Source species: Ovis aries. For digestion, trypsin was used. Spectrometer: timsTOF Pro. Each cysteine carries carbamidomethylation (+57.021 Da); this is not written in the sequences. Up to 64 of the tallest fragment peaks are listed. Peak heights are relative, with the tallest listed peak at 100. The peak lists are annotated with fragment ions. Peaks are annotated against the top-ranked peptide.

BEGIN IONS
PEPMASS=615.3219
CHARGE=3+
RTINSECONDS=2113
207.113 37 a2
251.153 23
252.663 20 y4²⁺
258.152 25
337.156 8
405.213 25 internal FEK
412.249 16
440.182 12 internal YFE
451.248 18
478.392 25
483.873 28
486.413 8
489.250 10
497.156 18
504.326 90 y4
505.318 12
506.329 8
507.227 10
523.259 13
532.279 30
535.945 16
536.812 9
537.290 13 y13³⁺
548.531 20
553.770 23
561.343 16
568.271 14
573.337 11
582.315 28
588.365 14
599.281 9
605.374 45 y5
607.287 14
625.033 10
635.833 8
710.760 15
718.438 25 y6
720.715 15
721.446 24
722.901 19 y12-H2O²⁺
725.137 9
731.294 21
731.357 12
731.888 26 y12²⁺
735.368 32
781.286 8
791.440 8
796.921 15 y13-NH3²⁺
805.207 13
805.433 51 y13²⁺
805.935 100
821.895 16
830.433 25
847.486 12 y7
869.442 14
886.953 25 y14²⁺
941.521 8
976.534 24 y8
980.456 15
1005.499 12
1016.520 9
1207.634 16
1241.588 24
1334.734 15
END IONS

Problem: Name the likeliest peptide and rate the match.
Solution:
1) AYFEKTQEELTPLFK (confidence 0.99)